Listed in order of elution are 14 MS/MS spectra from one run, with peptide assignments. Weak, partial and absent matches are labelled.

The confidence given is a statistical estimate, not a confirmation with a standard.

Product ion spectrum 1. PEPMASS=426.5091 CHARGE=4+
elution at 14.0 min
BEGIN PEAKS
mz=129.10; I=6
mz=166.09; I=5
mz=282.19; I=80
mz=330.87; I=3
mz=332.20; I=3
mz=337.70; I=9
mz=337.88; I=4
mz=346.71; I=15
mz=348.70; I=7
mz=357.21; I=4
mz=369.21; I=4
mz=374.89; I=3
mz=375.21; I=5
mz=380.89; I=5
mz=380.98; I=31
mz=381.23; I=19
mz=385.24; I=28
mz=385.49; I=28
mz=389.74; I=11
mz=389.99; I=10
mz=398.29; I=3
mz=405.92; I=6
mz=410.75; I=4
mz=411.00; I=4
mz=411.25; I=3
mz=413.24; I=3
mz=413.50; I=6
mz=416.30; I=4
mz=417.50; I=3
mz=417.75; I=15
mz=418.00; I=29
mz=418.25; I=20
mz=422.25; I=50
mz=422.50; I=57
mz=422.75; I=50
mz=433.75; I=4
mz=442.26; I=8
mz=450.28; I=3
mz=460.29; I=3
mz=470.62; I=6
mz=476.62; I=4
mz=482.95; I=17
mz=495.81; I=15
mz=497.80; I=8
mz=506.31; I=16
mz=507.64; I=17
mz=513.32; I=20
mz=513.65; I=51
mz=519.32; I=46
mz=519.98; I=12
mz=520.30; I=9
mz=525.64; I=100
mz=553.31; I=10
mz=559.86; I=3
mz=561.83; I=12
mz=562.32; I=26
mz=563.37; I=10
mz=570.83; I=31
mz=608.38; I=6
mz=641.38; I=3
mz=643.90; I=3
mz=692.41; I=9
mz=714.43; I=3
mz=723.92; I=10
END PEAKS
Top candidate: KKC(+57.02)APKAVKEIRKF
Conf.: 0.99
Modified residues: carbamidomethylation on C3
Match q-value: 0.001
Order taken from the database: none
Fragment assignments:
166.09	y1
450.28	y3
563.37	y4
282.19	y4++
692.41	y5
346.71	y5++
410.75	y6++
460.29	y7++
495.81	y8++
330.87	y8+++
559.86	y9++
608.38	y10++
405.92	y10+++
643.90	y11++
723.92	y12++
482.95	y12+++
525.64	y13+++
129.10	b2++
357.21	b6++
442.26	b8++
506.31	b9++
337.88	b9+++
570.83	b10++
380.89	b10+++
470.62	b12+++
513.32	b13+++
337.70	y5-H2O++
348.70	b6-NH3++
433.75	b8-NH3++
497.80	b9-NH3++
561.83	b10-H2O++
562.32	b10-NH3++
422.25	precursor-NH3++++
398.29	int(IRK)
422.50	precursor-NH3++++ iso1
422.75	precursor-NH3++++ iso2

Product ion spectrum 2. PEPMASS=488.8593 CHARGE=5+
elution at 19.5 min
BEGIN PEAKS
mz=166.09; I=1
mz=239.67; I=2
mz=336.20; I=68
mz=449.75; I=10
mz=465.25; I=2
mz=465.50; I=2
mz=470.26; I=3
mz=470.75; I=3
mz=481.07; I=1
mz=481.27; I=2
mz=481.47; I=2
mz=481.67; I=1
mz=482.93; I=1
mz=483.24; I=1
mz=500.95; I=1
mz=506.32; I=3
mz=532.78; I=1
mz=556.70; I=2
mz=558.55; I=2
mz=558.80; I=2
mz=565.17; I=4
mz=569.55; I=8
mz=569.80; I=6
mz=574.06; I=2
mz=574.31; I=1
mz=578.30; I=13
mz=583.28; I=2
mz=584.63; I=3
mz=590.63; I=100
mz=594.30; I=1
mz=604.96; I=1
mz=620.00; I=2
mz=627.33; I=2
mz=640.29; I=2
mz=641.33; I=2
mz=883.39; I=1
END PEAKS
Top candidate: AREPENADKTAKAKGSDLRVHF
Conf.: 0.60
Fragment assignments:
166.09	y1
336.20	y5++
620.00	y17+++
583.28	b5
883.39	b8
590.63	b17+++
506.32	int(LRVH)

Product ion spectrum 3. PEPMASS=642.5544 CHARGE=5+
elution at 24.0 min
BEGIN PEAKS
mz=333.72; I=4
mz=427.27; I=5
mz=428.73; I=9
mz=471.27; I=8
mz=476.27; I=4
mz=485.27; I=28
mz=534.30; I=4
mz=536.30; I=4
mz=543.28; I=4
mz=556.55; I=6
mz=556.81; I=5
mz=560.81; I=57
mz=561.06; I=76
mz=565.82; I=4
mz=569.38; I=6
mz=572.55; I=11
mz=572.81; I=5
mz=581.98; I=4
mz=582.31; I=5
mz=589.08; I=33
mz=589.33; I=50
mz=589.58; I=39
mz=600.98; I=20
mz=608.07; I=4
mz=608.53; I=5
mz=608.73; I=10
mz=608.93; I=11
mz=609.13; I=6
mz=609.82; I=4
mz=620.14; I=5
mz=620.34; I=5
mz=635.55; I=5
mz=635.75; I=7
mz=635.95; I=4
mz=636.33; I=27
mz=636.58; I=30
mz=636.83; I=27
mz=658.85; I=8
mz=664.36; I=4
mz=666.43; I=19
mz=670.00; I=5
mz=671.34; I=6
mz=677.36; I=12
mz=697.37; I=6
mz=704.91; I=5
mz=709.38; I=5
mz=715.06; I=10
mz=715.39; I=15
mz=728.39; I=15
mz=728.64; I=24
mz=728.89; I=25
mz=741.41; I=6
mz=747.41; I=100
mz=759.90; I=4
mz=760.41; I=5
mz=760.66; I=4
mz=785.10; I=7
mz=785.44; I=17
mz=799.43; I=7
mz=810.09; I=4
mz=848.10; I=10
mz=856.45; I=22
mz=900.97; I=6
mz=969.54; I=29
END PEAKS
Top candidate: GLKGAKDADLPITKGPQTTGENGKGGSVRSRL
Conf.: 0.90
Modified residues: none
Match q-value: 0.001
Order taken from the database: G1-L2, K3-A5, K6-D9, T13-K14, P16-Q17, G20-E21, N22-L32
Fragment assignments:
565.82	y11++
658.85	y13++
709.38	y14++
759.90	y15++
581.98	y17+++
900.97	y18++
600.98	y18+++
677.36	y20+++
715.06	y21+++
747.41	y22+++
785.10	y23+++
608.53	y30^5
427.27	b5
856.45	b9
428.73	b9++
969.54	b10
485.27	b10++
704.91	b14++
476.27	b10-H2O++
582.31	y17+++ iso1
608.73	y30^5 iso1
608.93	y30^5 iso2
609.13	y30^5 iso3
715.39	y21+++ iso1
760.41	y15++ iso1
785.44	y23+++ iso1

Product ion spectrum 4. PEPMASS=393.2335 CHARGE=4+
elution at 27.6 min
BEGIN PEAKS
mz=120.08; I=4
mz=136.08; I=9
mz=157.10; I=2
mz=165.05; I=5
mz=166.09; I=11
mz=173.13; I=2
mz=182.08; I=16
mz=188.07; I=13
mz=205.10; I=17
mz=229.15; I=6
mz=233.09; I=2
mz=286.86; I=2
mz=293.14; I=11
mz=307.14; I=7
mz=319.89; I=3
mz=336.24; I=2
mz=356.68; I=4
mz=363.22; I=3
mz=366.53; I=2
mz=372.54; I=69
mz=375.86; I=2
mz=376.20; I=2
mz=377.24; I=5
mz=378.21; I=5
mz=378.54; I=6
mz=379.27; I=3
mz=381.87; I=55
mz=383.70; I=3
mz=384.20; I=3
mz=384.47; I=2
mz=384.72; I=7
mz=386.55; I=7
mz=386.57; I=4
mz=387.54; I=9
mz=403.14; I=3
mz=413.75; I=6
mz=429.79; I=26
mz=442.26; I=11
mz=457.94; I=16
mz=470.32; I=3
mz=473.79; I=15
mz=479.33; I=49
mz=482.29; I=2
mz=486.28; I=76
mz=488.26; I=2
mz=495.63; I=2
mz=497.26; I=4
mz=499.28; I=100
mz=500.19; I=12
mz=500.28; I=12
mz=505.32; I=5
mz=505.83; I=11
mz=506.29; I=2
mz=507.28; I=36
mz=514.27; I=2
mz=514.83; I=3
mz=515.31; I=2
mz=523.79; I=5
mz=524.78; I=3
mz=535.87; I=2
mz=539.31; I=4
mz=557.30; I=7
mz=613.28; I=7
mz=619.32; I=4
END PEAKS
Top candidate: C(+57.02)NQPLVTIAKGKKL
Conf.: 0.90
Modified residues: carbamidomethylation on C1
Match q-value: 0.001
Order taken from the database: C1-Q3, I8-L14
Fragment assignments:
379.27	y7++
429.79	y8++
286.86	y8+++
479.33	y9++
319.89	y9+++
535.87	y10++
403.14	b3
500.19	b4
613.28	b5
470.32	y9-H2O++

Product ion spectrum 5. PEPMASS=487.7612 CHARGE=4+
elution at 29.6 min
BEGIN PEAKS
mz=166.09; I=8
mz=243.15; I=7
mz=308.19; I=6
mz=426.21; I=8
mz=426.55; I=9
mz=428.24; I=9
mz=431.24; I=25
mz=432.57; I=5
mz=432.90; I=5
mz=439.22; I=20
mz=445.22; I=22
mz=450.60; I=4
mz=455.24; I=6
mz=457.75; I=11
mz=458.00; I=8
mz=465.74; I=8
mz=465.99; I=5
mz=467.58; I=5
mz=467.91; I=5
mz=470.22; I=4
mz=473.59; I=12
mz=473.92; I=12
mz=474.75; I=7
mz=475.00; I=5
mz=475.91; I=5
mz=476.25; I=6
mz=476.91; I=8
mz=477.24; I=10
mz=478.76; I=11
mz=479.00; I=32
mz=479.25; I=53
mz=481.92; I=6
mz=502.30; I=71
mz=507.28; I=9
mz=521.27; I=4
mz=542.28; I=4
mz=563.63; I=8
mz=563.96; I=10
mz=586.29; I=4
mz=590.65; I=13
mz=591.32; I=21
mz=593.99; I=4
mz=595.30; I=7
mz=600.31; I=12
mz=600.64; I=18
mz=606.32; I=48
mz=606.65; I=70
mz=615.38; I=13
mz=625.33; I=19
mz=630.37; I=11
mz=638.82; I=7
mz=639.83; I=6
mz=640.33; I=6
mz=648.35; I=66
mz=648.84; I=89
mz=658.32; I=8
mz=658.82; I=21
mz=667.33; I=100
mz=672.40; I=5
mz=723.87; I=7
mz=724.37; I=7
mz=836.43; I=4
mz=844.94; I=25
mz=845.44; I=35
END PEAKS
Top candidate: NQKNSDKIFNSGINKQL
Conf.: 0.90
Modified residues: none
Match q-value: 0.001
Order taken from the database: N1-N10, N14-K15
Fragment assignments:
502.30	y4
615.38	y5
308.19	y5++
672.40	y6
595.30	b10++
638.82	b11++
426.21	b11+++
667.33	b12++
445.22	b12+++
723.87	b13++
844.94	b15++
563.63	b15+++
606.32	b16+++
586.29	b10-H2O++
658.32	b12-H2O++
658.82	b12-NH3++
836.43	b15-NH3++
426.55	b11+++ iso1
563.96	b15+++ iso1
606.65	b16+++ iso1
724.37	b13++ iso1
845.44	b15++ iso1

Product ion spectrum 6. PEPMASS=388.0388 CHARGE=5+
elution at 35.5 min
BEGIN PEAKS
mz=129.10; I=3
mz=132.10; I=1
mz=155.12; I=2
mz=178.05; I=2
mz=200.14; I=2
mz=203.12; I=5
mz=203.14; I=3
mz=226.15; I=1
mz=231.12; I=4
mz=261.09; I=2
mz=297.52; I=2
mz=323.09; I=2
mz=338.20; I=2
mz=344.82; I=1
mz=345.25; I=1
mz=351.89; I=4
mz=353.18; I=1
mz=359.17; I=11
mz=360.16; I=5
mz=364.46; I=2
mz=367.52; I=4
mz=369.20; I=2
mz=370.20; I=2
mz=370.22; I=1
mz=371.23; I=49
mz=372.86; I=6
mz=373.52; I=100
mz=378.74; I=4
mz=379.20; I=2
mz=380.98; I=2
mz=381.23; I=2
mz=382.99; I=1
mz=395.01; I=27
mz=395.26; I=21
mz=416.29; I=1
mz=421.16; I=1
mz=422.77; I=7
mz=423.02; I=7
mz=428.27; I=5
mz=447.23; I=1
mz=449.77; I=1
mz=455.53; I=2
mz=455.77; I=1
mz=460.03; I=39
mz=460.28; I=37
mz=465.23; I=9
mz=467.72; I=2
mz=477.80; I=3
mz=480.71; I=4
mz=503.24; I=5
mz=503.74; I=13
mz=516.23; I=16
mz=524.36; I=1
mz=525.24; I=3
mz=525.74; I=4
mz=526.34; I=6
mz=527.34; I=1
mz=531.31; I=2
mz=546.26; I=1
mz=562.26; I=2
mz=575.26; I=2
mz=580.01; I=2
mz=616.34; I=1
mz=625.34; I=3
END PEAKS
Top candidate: VMEPKVAKVVVPKDAVKV
Conf.: 0.90
Modified residues: none
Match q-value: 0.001
Order taken from the database: V1-M2, P4-K8, P12-K13, V16-V18
Fragment assignments:
345.25	y3
416.29	y4
531.31	y5
378.74	y7++
428.27	y8++
477.80	y9++
527.34	y10++
351.89	y10+++
526.34	y15+++
231.12	b2
360.16	b3
370.22	y7-NH3++
203.12	a2

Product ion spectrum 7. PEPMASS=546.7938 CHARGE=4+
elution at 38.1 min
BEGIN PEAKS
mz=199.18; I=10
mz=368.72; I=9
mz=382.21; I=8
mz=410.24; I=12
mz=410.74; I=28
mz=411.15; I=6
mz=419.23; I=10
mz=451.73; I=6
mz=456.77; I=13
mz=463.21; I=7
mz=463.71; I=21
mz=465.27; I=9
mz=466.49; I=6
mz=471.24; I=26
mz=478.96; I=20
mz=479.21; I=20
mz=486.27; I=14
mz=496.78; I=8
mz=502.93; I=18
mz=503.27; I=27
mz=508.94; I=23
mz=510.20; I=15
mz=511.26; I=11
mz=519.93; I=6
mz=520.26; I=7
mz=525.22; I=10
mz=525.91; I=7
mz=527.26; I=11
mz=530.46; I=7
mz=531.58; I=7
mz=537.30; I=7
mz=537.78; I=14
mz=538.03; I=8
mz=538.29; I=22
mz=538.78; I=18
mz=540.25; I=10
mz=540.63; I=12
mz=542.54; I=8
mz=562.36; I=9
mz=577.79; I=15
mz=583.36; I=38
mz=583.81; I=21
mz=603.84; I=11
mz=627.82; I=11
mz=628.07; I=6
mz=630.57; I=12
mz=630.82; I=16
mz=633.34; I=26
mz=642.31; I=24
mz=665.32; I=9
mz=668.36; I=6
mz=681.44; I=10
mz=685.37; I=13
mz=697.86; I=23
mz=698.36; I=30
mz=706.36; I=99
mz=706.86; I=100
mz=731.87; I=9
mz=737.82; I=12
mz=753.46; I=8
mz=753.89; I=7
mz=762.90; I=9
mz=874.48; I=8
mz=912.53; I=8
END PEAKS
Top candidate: KKIGEAYEVLSDDNKKAIY
Conf.: 0.90
Modified residues: none
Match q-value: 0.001
Order taken from the database: K1-A6, S11-D13, N14-I18
Fragment assignments:
368.72	y6++
527.26	y9++
583.81	y10++
633.34	y11++
697.86	y12++
519.93	y13+++
668.36	b18+++
451.73	b8-NH3++
542.54	precursor-NH3++++
520.26	y13+++ iso1
698.36	y12++ iso1

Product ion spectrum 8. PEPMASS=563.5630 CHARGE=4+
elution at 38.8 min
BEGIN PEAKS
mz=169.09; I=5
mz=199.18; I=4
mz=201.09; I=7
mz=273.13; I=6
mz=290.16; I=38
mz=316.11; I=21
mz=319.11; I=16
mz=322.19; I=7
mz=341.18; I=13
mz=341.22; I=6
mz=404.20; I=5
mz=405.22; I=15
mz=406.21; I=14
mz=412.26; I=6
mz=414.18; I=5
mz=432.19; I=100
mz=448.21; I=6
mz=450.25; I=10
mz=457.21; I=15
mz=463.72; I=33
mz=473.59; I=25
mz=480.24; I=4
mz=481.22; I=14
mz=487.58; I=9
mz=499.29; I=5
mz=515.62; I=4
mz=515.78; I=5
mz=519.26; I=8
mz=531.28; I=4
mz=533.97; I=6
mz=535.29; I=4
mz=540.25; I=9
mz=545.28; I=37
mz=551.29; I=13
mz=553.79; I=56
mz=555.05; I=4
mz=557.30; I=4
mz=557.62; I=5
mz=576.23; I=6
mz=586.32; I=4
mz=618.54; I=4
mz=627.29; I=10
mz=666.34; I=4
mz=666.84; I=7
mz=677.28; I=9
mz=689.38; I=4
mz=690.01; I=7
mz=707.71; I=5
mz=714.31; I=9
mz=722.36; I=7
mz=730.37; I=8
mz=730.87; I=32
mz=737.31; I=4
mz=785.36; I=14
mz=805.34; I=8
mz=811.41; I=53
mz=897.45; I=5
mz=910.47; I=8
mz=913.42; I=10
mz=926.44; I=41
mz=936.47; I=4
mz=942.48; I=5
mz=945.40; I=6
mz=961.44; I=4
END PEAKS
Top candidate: RNFKASAVTELHHQLTASKL
Conf.: 0.40
Other candidates: VVAAAIEPRDATTDAALAAALGAL (prob. 0.05)
The fragments do not clearly separate these candidates.
Fragment assignments (first sequence):
689.38	y12++

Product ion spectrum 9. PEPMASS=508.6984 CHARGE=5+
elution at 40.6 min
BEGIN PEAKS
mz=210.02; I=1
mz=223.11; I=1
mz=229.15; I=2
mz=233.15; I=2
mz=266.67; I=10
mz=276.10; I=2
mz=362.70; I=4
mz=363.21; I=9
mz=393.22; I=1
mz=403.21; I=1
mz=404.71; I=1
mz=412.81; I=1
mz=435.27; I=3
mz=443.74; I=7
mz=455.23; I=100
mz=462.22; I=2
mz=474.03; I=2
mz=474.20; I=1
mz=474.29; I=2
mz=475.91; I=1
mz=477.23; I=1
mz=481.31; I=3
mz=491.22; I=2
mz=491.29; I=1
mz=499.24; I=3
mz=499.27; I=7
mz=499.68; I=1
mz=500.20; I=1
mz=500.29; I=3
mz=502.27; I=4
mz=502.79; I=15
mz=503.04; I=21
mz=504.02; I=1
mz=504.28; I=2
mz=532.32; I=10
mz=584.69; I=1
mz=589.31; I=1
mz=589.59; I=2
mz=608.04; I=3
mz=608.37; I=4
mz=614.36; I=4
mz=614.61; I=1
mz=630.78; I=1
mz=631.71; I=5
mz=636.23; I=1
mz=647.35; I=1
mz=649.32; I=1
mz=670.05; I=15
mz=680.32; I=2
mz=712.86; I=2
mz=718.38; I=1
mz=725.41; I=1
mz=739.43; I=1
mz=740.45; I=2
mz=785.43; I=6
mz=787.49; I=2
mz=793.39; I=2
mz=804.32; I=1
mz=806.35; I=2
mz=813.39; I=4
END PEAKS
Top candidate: M(+15.99)KKLPNKRVVRLDGVAADPLRF
Conf.: 0.60
Fragment assignments:
435.27	y3
532.32	y4
266.67	y4++
647.35	y5
718.38	y6
614.36	b5
608.04	b16+++
631.71	b17+++
670.05	b18+++
500.29	b4-NH3
608.37	b16+++ iso1

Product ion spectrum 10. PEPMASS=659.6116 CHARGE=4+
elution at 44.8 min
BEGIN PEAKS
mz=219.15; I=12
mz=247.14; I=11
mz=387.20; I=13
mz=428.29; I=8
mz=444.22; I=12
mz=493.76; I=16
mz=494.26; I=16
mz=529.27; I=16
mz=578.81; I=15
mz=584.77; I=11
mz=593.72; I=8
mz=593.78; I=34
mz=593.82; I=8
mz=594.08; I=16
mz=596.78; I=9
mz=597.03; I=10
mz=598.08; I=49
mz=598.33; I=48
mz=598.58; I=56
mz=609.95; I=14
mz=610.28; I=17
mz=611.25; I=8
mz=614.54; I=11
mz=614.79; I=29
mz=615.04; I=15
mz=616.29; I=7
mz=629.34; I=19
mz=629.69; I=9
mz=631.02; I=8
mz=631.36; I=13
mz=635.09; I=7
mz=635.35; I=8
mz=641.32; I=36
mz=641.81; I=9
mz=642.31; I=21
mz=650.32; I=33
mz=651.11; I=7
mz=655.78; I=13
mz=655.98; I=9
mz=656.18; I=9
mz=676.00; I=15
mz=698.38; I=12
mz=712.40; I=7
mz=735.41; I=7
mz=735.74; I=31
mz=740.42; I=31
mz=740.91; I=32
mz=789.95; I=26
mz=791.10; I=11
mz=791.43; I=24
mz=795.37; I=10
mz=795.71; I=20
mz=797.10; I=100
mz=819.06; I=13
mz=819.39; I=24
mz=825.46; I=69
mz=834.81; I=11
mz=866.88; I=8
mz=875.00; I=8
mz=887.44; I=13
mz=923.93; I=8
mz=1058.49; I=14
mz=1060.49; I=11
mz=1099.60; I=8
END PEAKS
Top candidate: VFPKYDHVAVGTGTVVNKTAIKQY
Conf.: 0.90
Modified residues: none
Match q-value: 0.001
Order taken from the database: V1-F2, P3-H7, G11-I21, K22-Y24
Fragment assignments:
789.95	y15++
825.46	y16++
875.00	y17++
797.10	y22+++
598.08	y22++++
247.14	b2
887.44	b7
444.22	b7++
493.76	b8++
529.27	b9++
578.81	b10++
1099.60	b21++
219.15	a2
494.26	b8++ iso1
598.33	y22++++ iso1
598.58	y22++++ iso2

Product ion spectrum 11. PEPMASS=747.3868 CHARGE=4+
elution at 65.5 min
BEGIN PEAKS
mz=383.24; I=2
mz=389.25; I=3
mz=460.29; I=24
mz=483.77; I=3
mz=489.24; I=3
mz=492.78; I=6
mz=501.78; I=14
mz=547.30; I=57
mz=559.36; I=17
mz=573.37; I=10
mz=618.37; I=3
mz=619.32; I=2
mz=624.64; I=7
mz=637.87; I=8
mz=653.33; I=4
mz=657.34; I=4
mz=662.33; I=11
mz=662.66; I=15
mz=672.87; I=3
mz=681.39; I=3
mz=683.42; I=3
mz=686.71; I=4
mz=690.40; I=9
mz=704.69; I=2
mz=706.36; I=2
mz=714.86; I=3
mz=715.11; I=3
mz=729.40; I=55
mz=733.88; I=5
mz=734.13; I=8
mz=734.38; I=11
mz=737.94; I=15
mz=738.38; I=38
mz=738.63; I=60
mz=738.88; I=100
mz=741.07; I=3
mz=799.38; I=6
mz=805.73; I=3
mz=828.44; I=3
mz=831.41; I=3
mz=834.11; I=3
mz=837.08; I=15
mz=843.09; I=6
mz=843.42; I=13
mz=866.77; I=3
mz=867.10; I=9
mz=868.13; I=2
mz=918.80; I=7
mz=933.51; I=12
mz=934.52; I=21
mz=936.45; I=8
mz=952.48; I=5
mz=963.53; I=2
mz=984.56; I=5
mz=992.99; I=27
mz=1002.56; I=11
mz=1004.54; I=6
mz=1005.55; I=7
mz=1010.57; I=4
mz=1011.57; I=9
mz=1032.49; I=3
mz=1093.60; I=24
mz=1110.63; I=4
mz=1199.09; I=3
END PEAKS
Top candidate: AADGATPTKDNC(+57.02)DSVIRVIPSGSTIARTL
Conf.: 0.90
Modified residues: carbamidomethylation on C12
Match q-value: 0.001
Order taken from the database: A1-T6, P7-V18, P20-T24
Fragment assignments:
389.25	y3
460.29	y4
573.37	y5
1002.56	y10
501.78	y10++
834.11	y23+++
936.45	b18++
624.64	b18+++
992.99	b19++
662.33	b19+++
843.09	b25+++
866.77	b26+++
918.80	b27+++
952.48	b28+++
984.56	y10-H2O
492.78	y10-H2O++
662.66	b19+++ iso1
843.42	b25+++ iso1
867.10	b26+++ iso1

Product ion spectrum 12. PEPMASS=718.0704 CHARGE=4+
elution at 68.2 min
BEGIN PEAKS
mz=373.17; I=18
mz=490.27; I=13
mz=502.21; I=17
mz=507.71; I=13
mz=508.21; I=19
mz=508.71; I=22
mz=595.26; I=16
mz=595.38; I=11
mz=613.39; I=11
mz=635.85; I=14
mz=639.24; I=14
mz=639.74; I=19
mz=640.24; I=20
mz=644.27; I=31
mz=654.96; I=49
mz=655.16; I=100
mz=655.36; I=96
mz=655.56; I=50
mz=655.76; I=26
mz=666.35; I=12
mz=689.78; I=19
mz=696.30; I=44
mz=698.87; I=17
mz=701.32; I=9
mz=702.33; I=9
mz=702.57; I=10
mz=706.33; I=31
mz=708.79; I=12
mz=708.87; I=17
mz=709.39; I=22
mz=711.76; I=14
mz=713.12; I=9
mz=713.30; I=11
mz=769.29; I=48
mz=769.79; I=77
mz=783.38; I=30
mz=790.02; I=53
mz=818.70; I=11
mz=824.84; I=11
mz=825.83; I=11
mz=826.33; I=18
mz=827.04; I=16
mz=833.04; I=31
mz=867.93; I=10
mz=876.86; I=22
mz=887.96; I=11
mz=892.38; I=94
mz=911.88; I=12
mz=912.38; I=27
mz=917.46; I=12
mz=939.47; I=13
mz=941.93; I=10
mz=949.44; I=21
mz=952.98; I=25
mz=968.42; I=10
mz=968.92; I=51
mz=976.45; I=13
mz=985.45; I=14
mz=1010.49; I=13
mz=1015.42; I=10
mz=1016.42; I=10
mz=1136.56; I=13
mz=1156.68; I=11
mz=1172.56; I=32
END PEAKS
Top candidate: WWEPAIGVM(+15.99)PDGNPC(+57.02)HAHPERAYY
Conf.: 0.90
Modified residues: oxidation on M9 and carbamidomethylation on C15
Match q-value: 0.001
Order taken from the database: P4-I6, G7-V8, P10-P19, E20-R21, A22-Y24
Fragment assignments:
701.32	y5
892.38	y15++
595.26	y15+++
644.27	y16+++
696.30	y18+++
790.02	y21+++
833.04	y22+++
373.17	b2
502.21	b3
783.38	b6
939.47	b8
818.70	b21+++

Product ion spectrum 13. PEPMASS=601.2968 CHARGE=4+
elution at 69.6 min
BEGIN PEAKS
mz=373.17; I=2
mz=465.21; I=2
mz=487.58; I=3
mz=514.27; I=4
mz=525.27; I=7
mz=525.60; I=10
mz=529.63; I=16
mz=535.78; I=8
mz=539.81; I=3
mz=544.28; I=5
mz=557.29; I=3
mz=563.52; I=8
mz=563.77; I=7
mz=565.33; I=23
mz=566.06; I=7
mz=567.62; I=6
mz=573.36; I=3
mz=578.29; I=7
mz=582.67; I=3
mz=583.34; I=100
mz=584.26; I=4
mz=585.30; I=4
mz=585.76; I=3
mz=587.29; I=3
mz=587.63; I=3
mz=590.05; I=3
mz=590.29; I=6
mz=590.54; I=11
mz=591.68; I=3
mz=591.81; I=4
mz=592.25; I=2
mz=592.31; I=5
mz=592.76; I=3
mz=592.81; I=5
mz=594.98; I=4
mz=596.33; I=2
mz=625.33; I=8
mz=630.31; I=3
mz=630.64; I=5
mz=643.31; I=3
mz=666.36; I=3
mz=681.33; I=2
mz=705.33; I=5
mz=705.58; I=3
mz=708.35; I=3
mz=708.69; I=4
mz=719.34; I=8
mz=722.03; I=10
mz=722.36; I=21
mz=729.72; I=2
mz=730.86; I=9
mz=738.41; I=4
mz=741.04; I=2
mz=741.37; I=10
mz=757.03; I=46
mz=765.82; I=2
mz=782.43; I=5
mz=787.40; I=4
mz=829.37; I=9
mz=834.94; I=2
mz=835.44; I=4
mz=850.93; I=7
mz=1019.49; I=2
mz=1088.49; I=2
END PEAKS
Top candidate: YDRRVAAEVDGEVLGEEFKGY
Conf.: 0.90
Modified residues: none
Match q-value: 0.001
Order taken from the database: Y1-D2, R3-E12, F18-K19
Fragment assignments:
514.27	y4
643.31	y5
829.37	y7
708.69	y19+++
681.33	b12++
730.86	b13++
487.58	b13+++
787.40	b14++
525.27	b14+++
544.28	b15+++
587.29	b16+++
630.31	b17+++
722.03	b19+++
741.04	b20+++
525.60	b14+++ iso1
587.63	b16+++ iso1
630.64	b17+++ iso1
722.36	b19+++ iso1

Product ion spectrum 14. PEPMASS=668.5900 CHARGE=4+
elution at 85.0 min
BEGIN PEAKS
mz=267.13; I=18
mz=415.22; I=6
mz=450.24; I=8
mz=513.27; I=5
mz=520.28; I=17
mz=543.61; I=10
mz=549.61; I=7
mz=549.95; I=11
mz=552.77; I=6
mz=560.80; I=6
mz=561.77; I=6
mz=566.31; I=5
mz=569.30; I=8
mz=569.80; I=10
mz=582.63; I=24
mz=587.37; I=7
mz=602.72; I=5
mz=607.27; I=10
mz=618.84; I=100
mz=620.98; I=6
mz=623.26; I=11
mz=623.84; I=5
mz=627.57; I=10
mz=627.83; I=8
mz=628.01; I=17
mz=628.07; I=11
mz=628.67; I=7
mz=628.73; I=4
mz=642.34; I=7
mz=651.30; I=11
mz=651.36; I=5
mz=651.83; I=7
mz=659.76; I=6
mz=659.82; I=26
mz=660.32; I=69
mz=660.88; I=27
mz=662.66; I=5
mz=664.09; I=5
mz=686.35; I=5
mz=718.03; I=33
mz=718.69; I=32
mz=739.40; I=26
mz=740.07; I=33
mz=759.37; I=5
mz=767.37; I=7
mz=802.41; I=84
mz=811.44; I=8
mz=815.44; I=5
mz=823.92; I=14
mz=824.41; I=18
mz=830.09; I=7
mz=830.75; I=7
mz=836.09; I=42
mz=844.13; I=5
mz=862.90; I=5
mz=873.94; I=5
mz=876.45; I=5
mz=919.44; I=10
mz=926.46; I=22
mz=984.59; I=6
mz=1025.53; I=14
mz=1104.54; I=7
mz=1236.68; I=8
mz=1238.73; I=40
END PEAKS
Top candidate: C(+57.02)GKC(+57.02)RQIGPFLDTLVDKYPGVTF
Conf.: 0.90
Modified residues: carbamidomethylation on C1 and carbamidomethylation on C4
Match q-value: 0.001
Order taken from the database: C1-T13, K17-Y18, P19-V21
Fragment assignments:
267.13	y2
520.28	y5
811.44	y7
926.46	y8
1025.53	y9
513.27	y9++
569.80	y10++
767.37	b13++
823.92	b14++
549.61	b14+++
582.63	b15+++
620.98	b16+++
718.03	b18+++
802.41	b21+++
836.09	b22+++
876.45	y16-NH3++
664.09	precursor-H2O++++
549.95	b14+++ iso1
824.41	b14++ iso1

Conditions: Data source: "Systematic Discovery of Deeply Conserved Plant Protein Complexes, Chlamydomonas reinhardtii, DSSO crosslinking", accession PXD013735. Sample origin: Chlamydomonas reinhardtii. Sample conditions: run type: fraction series; strain: UTEX 90; material: whole-cell native extract; treatment: DSSO crosslinking (0.5 mM, 1 hour); extract: size exclusion chromatography fraction of native extract; fraction: SEC fraction 15. Protease for the digest: chymotrypsin. Setup: Orbitrap Fusion Lumos, CID.